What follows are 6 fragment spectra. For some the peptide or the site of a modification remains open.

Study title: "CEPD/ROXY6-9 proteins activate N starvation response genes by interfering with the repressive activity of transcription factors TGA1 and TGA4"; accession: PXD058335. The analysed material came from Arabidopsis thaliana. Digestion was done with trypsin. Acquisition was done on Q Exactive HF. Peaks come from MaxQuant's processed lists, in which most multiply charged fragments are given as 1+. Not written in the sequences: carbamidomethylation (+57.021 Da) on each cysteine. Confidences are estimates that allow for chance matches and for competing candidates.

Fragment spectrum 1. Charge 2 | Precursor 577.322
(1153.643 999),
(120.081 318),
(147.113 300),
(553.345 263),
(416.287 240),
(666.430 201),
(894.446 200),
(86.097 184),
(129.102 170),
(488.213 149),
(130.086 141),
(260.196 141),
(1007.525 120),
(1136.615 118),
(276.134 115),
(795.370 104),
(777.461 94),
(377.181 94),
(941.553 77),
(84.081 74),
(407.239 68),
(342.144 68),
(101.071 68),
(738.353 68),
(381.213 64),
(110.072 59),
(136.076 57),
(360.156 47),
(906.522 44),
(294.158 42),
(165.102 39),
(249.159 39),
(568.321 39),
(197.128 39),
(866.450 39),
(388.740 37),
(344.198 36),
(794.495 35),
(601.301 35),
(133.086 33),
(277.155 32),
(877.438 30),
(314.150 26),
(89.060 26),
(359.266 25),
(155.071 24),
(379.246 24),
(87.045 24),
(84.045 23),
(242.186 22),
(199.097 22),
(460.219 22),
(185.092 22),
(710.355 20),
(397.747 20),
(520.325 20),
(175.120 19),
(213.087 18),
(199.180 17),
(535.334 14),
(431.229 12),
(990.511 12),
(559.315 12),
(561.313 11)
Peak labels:
147.113,y(1) +K
260.196,y(2) +L
359.266,y(3) +V
416.287,y(4) +G
553.345,y(5) +H
666.430,y(6) +L
794.495,y(7) +Q
397.747,y(7)++
941.553,y(8) +F
213.087,b(2) +(-17.03)-QT
360.156,b(3) +F
488.213,b(4) +Q
601.301,b(5) +L
738.353,b(6) +H
795.370,b(7) +G
894.446,b(8) +V
1007.525,b(9) +L
129.102,y(1)-H2O
130.086,y(1)-NH3
242.186,y(2)-H2O
777.461,y(7)-NH3
342.144,b(3)-H2O
990.511,b(9)-NH3
84.045,a(1)
185.092,a(2)
460.219,a(4)
866.450,a(8)
568.321,precursor-H2O++
1153.643,precursor
276.134,int. FQ
294.158,int. HGV
377.181,int. TFQ
407.239,int. LHGV
84.081,immonium K-NH3
86.097,immonium L/I
101.071,immonium Q
110.072,immonium H
120.081,immonium F
Peptide matches:
- (-17.03)-QTFQLHGVLK: high, 99%
Calculated monoisotopic mass: 1152.6291 Da

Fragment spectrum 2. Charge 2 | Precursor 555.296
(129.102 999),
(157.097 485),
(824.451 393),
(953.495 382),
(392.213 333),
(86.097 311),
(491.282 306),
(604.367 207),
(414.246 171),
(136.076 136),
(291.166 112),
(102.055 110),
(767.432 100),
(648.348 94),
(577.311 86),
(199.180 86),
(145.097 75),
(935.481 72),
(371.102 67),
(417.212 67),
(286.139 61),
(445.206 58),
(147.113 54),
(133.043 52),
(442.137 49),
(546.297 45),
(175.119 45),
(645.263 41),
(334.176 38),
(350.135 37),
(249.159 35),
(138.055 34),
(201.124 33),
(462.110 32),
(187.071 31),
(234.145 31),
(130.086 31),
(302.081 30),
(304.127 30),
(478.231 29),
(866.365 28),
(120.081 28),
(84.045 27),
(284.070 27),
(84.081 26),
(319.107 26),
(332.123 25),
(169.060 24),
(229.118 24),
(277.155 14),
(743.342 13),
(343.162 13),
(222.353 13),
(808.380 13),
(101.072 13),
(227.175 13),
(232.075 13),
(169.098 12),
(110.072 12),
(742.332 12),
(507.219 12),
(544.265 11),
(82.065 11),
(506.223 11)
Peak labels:
147.113,y(1) +K
234.145,y(2) +S
291.166,y(3) +G
392.213,y(4) +T
491.282,y(5) +V
604.367,y(6) +I
767.432,y(7) +Y
824.451,y(8) +G
953.495,y(9) +E
157.097,b(2) +GV
286.139,b(3) +E
343.162,b(4) +G
506.223,b(5) +Y
130.086,y(1)-NH3
935.481,y(9)-H2O
129.102,a(2)
478.231,a(5)
169.060,int. EG-H2O
187.071,int. EG
201.124,int. VT
229.118,int. VE
249.159,int. YI-CO
277.155,int. YI
332.123,int. EGY-H2O
334.176,int. GYI
350.135,int. EGY
84.045,immonium E-H2O
84.081,immonium K-NH3
86.097,immonium L/I
102.055,immonium E
136.076,immonium Y
Peptide matches:
- GVEGYIVTGSK: high, 99%
Calculated monoisotopic mass: 1108.5764 Da; Species: Arabidopsis thaliana

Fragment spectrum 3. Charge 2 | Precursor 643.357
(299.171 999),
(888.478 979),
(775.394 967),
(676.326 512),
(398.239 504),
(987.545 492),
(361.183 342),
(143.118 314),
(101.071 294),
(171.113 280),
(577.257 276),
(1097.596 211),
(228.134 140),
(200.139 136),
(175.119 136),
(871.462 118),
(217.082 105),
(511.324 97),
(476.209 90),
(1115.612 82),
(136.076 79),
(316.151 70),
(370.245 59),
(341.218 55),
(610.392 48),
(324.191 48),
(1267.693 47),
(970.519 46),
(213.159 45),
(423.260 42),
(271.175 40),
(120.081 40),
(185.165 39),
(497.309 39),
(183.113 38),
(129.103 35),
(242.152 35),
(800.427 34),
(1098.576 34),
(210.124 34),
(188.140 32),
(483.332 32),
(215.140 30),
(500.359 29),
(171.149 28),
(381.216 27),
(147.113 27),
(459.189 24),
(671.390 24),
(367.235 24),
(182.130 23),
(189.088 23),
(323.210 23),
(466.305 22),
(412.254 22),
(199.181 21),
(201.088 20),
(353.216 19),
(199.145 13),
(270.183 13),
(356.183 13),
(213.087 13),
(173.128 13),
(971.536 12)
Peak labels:
175.119,y(1) +R
361.183,y(3) +GE
476.209,y(4) +D
577.257,y(5) +T
676.326,y(6) +V
775.394,y(7) +V
888.478,y(8) +I
987.545,y(9) +V
1115.612,y(10) +Q
171.113,b(2) +GI
299.171,b(3) +Q
398.239,b(4) +V
511.324,b(5) +I
610.392,b(6) +V
970.519,y(9)-NH3
1097.596,y(10)-H2O
1098.576,y(10)-NH3
381.216,b(4)-NH3
143.118,a(2)
271.175,a(3)
370.245,a(4)
483.332,a(5)
171.149,int. VV-CO
185.165,int. VI-CO
189.088,int. TD-CO
199.145,int. VV
200.139,int. QV-CO
213.159,int. VI
217.082,int. TD
228.134,int. QV
242.152,int. IQ
316.151,int. VTD
341.218,int. IQV
101.071,immonium Q
Peptide matches:
- GIQVIVVTDGER: high, 99%
Calculated monoisotopic mass: 1284.7038 Da

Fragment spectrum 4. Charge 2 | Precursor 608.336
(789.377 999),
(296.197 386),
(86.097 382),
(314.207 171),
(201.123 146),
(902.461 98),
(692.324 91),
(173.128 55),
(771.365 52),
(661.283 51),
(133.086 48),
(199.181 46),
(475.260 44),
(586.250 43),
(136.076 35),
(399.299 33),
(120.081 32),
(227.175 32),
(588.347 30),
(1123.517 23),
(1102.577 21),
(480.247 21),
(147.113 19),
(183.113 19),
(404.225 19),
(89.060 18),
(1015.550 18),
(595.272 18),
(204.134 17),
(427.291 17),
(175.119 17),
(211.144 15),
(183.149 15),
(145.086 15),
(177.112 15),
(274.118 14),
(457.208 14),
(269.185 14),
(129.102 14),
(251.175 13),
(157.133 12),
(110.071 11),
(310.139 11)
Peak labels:
147.113,y(1) +K
204.134,y(2) +G
480.247,y(4) +FE
595.272,y(5) +D
692.324,y(6) +P
789.377,y(7) +P
902.461,y(8) +L
1015.550,y(9) +I
1102.577,y(10) +S
201.123,b(2) +LS
314.207,b(3) +I
427.291,b(4) +L
129.102,y(1)-H2O
771.365,y(7)-H2O
183.113,b(2)-H2O
296.197,b(3)-H2O
173.128,a(2)
399.299,a(4)
183.149,int. LP-CO
199.181,int. IL-CO
211.144,int. LP
227.175,int. IL
310.139,int. PPD
457.208,int. PPDF
586.250,int. PPDFE
86.097,immonium L/I
120.081,immonium F
Peptide matches:
- LSILPPDFEGK: high, 99%
Calculated monoisotopic mass: 1214.6547 Da

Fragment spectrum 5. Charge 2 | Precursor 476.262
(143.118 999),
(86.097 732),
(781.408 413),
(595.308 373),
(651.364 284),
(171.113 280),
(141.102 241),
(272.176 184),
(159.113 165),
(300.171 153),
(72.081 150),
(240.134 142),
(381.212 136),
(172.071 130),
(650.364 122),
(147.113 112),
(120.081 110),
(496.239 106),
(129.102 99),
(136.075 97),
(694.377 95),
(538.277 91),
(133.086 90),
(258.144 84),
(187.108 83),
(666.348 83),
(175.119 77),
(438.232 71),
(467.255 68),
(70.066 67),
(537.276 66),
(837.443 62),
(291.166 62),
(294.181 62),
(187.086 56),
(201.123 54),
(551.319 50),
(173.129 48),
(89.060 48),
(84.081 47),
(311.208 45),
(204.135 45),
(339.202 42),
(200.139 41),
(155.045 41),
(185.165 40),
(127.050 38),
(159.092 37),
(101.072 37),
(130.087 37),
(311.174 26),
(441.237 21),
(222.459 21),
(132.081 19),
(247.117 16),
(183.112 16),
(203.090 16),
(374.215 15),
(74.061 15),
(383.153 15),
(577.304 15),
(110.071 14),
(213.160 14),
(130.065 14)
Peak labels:
147.113,y(1) +K
294.181,y(2) +F
381.212,y(3) +S
496.239,y(4) +D
595.308,y(5) +V
694.377,y(6) +V
781.408,y(7) +S
171.113,b(2) +GL
258.144,b(3) +S
129.102,y(1)-H2O
130.087,y(1)-NH3
240.134,b(3)-H2O
339.202,b(4)-H2O
143.118,a(2)
467.255,precursor-H2O++
159.113,int. SV-CO
173.129,int. LS-CO
183.112,int. LS-H2O
187.108,int. SV
201.123,int. LS
72.081,immonium V
84.081,immonium K-NH3
86.097,immonium L/I
120.081,immonium F
Peptide matches:
- GLSVVDSFK: high, 99%
Calculated monoisotopic mass: 950.5073 Da

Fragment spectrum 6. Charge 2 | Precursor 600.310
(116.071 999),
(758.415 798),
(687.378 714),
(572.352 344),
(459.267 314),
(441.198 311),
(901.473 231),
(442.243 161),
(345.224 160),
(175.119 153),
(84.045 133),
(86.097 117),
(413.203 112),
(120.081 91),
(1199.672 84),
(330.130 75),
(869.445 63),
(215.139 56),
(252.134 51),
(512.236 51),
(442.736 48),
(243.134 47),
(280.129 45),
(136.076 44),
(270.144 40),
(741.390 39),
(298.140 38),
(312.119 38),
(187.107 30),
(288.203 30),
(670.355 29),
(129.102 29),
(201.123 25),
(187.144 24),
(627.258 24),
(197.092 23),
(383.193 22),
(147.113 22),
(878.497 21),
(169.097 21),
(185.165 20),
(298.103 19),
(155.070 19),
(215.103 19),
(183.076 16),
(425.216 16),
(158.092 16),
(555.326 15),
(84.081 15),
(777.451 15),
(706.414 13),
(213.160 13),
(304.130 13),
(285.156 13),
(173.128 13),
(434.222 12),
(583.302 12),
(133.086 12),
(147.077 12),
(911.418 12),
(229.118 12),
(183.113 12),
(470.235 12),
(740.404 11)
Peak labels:
147.113,y(1) +K
706.414,y(6)
777.451,y(7) +A
878.497,y(8) +T
129.102,y(1)-H2O
201.123,y(2)-NH3
304.130,b(3)-H2O
147.077,a(2)
84.045,immonium E-H2O
84.081,immonium K-NH3
86.097,immonium L/I
120.081,immonium F
Peptide matches:
- SSFTAFLEVAK: medium, 70%